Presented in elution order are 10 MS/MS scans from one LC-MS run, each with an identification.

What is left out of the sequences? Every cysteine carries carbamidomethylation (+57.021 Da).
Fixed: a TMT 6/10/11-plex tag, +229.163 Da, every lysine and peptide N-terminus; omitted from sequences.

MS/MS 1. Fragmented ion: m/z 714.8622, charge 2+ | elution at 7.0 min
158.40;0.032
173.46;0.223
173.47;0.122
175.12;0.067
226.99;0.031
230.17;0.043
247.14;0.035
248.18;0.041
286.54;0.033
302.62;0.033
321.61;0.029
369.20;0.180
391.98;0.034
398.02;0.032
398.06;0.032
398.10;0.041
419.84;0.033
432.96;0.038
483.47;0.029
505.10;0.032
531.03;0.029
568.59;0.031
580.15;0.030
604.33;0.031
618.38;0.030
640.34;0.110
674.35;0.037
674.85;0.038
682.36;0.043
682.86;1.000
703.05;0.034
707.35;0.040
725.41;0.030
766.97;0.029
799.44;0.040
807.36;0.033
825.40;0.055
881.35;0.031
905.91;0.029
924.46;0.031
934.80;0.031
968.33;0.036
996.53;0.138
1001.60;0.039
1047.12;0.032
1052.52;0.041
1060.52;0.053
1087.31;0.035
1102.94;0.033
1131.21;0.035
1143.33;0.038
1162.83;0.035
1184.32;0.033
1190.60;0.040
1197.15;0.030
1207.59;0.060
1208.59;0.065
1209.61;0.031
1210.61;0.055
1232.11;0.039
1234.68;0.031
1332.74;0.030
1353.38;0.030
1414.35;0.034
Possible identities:
1. M[Oxidation]QVGGAVGDGHR [0.90]
Matched intensity: 44% | Residues whose order the peaks leave open: G4-D9, G10-H11
Fragment matches: 175.12 y1, 230.17 tag ion, 369.20 y3, 604.33 b3, 682.86 parent-CH4SO^2, 725.41 b6-CH4SO, 825.40 y9, 924.46 y10, 996.53 b9-CH4SO, 1052.52 y11, 1060.52 b9, 1190.60 b11-CH4SO

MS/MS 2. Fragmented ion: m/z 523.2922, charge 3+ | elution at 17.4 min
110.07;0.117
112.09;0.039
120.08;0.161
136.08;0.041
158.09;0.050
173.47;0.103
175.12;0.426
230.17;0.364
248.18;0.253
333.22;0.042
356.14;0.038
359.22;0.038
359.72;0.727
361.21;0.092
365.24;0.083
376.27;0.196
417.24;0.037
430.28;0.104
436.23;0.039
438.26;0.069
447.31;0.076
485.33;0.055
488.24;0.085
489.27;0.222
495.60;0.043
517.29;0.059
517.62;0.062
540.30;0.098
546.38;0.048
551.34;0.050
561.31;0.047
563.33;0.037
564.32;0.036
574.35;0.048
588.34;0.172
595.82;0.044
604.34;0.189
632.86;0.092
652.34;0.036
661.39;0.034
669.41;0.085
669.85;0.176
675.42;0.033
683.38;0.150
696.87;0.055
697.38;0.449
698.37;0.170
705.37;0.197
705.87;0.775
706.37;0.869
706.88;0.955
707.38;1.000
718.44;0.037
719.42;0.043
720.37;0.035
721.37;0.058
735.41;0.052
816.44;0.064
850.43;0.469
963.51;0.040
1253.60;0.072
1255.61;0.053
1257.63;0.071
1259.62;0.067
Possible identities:
1. MQVFDKGER [0.99]
Matched intensity: 36% | Residues whose order the peaks leave open: K6-G7
Fragment matches: 112.09 imm R-NH3, 120.08 imm F, 158.09 y1-NH3, 175.12 y1, 230.17 tag ion, 333.22 a1, 359.72 y4^2, 361.21 b1, 417.24 y5^2, 489.27 b2, 517.29 parent-H2O^3, 517.62 parent-H2O^3+i, 540.30 y7^2, 588.34 b3, 595.82 y8-NH3^2, 632.86 b7^2, 697.38 b8^2, 718.44 y4, 735.41 b4, 816.44 y5-NH3, 850.43 b5, 963.51 y6-NH3

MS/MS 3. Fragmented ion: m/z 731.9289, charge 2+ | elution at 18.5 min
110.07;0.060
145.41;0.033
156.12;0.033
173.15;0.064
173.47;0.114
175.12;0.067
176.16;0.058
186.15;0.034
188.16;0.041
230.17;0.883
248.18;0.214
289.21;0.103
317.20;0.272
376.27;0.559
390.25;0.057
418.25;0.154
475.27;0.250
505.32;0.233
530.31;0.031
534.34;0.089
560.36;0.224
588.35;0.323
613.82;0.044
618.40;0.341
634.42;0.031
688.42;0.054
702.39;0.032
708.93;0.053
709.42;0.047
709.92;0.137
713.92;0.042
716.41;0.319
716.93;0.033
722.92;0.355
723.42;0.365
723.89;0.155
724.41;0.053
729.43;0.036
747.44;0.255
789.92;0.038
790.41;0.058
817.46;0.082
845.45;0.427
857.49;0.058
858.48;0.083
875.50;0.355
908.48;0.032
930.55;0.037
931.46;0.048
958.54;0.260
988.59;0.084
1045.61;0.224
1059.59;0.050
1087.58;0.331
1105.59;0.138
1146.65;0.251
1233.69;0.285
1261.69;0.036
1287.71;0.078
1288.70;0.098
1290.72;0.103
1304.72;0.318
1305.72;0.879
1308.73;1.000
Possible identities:
1. STGIQELEK [0.99]
Matched intensity: 61% | Residues whose order the peaks leave open: none
Fragment matches: 230.17 tag ion, 289.21 a1, 317.20 b1, 376.27 y1, 390.25 a2, 418.25 b2, 475.27 b3, 505.32 y2, 560.36 a4, 588.35 b4, 618.40 y3, 688.42 a5, 716.41 b5, 722.92 parent-H2O^2, 723.42 parent-NH3^2, 729.43 y4-H2O, 747.44 y4, 817.46 a6, 845.45 b6, 857.49 y5-H2O, 858.48 y5-NH3, 875.50 y5, 930.55 a7, 958.54 b7, 988.59 y6, 1045.61 y7, 1059.59 a8, 1087.58 b8, 1146.65 y8

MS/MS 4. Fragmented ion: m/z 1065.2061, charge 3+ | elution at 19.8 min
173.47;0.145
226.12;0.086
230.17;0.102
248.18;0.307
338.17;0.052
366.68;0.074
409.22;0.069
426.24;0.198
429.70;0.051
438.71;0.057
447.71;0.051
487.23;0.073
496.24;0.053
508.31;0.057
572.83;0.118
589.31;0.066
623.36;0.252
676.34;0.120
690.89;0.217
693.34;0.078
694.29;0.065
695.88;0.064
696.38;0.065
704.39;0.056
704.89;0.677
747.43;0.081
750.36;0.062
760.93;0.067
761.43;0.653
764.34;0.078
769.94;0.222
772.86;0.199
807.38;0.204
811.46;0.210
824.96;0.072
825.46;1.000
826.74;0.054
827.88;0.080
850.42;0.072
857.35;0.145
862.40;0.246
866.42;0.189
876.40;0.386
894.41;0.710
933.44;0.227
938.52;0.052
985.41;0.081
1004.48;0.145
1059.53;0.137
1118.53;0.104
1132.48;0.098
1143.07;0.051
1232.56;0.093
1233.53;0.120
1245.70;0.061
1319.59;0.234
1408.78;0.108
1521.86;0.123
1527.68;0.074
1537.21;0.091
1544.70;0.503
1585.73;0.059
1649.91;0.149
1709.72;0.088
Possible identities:
1. LGKEEETYLQPQSNNAAGESYPGPR [0.99]
Matched intensity: 58% | Residues whose order the peaks leave open: L1-E5, P11-Q12, G18-E19, P22-R25
Fragment matches: 226.12 int. QP, 230.17 tag ion, 409.22 y4-NH3, 426.24 y4, 508.31 b5^2, 572.83 b6^2, 589.31 y5, 623.36 b7^2, 676.34 y6, 695.88 b8-H2O^2, 696.38 b8-H2O^2+i, 704.89 b8^2, 761.43 b9^2, 764.34 y15-NH3^2, 772.86 y15^2, 825.46 b10^2, 827.88 y16-H2O^2, 862.40 y8, 933.44 y9, 1004.48 y10, 1059.53 parent-NH3^3, 1118.53 y11, 1232.56 y12, 1245.70 b7, 1319.59 y13, 1408.78 b8, 1521.86 b9, 1527.68 y15-NH3, 1544.70 y15, 1649.91 b10

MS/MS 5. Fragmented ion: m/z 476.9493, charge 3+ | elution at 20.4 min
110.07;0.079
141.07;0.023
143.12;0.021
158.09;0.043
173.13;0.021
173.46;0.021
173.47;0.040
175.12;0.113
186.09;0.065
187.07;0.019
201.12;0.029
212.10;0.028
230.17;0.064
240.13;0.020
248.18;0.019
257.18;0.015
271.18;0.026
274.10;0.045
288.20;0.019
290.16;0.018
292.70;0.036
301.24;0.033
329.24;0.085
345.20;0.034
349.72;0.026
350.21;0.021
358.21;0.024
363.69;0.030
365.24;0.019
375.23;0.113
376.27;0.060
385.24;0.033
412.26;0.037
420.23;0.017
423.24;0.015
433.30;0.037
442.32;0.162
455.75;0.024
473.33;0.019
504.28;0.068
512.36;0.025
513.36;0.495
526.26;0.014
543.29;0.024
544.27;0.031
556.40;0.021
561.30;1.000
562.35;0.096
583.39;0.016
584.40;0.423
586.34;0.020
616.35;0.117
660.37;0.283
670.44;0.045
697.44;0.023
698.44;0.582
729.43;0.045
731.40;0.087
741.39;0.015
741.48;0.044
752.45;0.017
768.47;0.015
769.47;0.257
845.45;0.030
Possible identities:
1. VIAANAVGESLR [0.99]
Matched intensity: 80% | Residues whose order the peaks leave open: none
Fragment matches: 158.09 y1-NH3, 173.13 int. SL-CO, 175.12 y1, 186.09 int. AN, 187.07 int. GE, 201.12 int. SL, 230.17 tag ion, 271.18 y2-NH3, 274.10 int. GES, 288.20 y2, 301.24 a1, 329.24 b1, 358.21 y3-NH3, 375.23 y3, 442.32 b2, 504.28 y4, 513.36 b3, 543.29 y5-H2O, 544.27 y5-NH3, 556.40 a4, 561.30 y5, 584.40 b4, 660.37 y6, 670.44 a5, 698.44 b5, 731.40 y7, 741.48 a6, 752.45 b6-NH3, 769.47 b6, 845.45 y8

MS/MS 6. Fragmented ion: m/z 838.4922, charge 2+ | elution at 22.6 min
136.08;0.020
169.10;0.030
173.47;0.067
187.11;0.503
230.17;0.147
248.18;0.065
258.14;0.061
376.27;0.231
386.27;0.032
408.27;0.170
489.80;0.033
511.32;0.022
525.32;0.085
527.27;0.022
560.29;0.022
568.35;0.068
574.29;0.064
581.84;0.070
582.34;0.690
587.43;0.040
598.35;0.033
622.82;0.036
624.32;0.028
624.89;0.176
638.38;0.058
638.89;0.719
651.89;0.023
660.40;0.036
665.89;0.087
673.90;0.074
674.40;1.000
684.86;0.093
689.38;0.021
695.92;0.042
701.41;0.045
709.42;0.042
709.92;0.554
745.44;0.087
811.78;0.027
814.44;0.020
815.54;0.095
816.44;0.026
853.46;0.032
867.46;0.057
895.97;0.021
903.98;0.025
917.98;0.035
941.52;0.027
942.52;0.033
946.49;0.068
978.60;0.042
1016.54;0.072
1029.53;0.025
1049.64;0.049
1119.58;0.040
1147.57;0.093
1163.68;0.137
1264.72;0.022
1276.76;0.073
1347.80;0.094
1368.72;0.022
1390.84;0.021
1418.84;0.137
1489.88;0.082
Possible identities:
1. KLDYANLAAAPA [0.99]
Matched intensity: 68% | Residues whose order the peaks leave open: L2-D3, P11-A12
Fragment matches: 136.08 imm Y, 169.10 y2-H2O, 187.11 y2, 230.17 tag ion, 258.14 y3, 582.34 b6^2, 587.43 b1, 638.89 b7^2, 665.89 b8-NH3^2, 674.40 b8^2, 701.41 b9-NH3^2, 709.92 b9^2, 745.44 b10^2, 815.54 b3, 978.60 b4, 1049.64 b5, 1163.68 b6, 1276.76 b7, 1347.80 b8, 1390.84 a9, 1418.84 b9, 1489.88 b10

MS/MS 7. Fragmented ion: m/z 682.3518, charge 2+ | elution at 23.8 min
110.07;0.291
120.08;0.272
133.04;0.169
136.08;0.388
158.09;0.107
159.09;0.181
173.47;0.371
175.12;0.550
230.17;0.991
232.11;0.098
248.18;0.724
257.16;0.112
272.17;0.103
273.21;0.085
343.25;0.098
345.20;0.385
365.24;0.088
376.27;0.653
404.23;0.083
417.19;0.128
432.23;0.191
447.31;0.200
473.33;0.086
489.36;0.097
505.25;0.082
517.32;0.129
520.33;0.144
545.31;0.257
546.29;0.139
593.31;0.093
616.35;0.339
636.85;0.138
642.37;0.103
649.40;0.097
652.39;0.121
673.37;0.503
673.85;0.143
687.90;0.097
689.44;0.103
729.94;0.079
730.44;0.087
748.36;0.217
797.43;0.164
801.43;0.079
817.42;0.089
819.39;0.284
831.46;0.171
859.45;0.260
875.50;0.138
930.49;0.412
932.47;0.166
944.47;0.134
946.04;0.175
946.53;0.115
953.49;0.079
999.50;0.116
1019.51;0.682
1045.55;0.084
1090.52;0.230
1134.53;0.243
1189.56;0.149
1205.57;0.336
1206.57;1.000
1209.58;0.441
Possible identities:
1. DSLAGWACVR [0.99]
Matched intensity: 45% | Residues whose order the peaks leave open: none
Fragment matches: 133.04 imm C(cam), 158.09 y1-NH3, 159.09 imm W, 175.12 y1, 230.17 tag ion, 257.16 y2-NH3, 345.20 b1, 404.23 a2, 417.19 y3-NH3, 432.23 b2, 505.25 y4, 517.32 a3, 545.31 b3, 616.35 b4, 673.37 b5, 748.36 y6, 819.39 y7, 831.46 a6, 859.45 b6, 930.49 b7, 932.47 y8, 1019.51 y9, 1090.52 b8

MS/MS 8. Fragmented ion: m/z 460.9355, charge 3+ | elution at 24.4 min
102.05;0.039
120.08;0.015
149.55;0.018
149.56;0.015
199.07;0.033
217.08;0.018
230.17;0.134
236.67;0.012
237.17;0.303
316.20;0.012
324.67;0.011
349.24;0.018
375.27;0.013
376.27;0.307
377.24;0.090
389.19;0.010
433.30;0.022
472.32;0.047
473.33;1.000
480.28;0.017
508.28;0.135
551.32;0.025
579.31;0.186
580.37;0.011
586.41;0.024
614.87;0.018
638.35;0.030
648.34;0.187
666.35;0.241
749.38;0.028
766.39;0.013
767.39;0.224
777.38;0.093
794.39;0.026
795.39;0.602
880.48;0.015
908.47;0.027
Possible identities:
1. FMASELPK [0.99]
Matched intensity: 94% | Residues whose order the peaks leave open: none
Fragment matches: 102.05 imm E, 120.08 imm F, 199.07 int. SE-H2O, 217.08 int. SE, 230.17 tag ion, 237.17 y2^2, 349.24 a1, 376.27 y1, 377.24 b1, 473.33 y2, 480.28 a2, 508.28 b2, 551.32 a3, 579.31 b3, 586.41 y3, 638.35 a4, 648.34 b4-H2O, 666.35 b4, 767.39 a5, 777.38 b5-H2O, 795.39 b5, 880.48 a6, 908.47 b6

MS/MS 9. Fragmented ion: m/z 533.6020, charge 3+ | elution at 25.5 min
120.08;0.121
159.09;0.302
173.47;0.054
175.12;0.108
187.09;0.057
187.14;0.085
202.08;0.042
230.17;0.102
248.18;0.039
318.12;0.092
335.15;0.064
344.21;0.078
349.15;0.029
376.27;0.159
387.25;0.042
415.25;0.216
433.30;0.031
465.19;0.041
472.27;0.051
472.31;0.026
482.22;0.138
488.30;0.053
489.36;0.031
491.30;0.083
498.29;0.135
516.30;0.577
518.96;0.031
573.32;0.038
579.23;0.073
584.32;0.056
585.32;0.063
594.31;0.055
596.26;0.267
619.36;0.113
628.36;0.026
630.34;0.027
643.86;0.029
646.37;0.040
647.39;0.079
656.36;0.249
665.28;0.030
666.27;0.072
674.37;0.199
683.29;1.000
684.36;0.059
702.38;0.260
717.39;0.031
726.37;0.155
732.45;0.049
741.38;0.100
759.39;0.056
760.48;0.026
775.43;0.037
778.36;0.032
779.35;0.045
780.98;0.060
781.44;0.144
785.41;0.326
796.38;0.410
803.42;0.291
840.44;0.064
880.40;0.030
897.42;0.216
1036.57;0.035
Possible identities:
1. NATWTLSNFCR [0.99]
Matched intensity: 69% | Residues whose order the peaks leave open: none
Fragment matches: 120.08 imm F, 159.09 imm W, 175.12 y1, 202.08 int. SN, 230.17 tag ion, 318.12 y2-NH3, 335.15 y2, 344.21 b1, 349.15 int. SNF, 387.25 a2, 415.25 b2, 465.19 y3-NH3, 482.22 y3, 488.30 a3, 498.29 b3-H2O, 516.30 b3, 579.23 y4-NH3, 596.26 y4, 665.28 y5-H2O, 666.27 y5-NH3, 683.29 y5, 684.36 b4-H2O, 702.38 b4, 775.43 a5, 778.36 y6-H2O, 779.35 y6-NH3, 785.41 b5-H2O, 796.38 y6, 803.42 b5, 880.40 y7-NH3, 897.42 y7

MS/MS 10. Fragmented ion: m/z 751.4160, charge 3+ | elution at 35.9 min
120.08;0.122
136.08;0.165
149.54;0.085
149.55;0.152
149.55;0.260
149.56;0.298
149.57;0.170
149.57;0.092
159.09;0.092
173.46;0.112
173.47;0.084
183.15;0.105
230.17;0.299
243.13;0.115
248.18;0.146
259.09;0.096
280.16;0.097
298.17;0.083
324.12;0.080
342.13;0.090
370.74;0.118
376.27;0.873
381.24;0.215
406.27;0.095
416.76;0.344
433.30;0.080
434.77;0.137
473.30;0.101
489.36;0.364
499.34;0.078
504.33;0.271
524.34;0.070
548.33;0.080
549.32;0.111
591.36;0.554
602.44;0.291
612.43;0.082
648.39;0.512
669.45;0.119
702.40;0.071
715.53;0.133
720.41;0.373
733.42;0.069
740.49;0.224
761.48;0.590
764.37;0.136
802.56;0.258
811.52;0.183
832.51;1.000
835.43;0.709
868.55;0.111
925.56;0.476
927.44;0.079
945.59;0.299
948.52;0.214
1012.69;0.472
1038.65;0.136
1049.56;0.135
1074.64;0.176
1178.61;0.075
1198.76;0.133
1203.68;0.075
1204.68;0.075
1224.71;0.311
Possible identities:
1. TAFVLALEETLDESQK [0.99]
Matched intensity: 49% | Residues whose order the peaks leave open: T1-F3
Fragment matches: 120.08 imm F, 230.17 tag ion, 243.13 int. LE, 259.09 int. EE, 376.27 y1, 504.33 y2, 549.32 b3, 591.36 y3, 648.39 b4, 702.40 y4-H2O, 720.41 y4, 761.48 b5, 832.51 b6, 835.43 y5, 945.59 b7, 948.52 y6, 1049.56 y7, 1074.64 b8, 1178.61 y8, 1203.68 b9, 1204.68 b9+i

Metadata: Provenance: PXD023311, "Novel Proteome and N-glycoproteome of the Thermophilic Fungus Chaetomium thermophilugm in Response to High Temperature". The sample was taken from Thermochaetoides thermophila. Sample details: strain: CGMCC 3.17990; material: mycelium; medium: CCM medium; time: 3 days growth; temperature: 30, 50 and 55 °C mixed in one TMT set; fraction: 12. Proteolytic enzyme: trypsin. Instrument: Q Exactive Plus, HCD.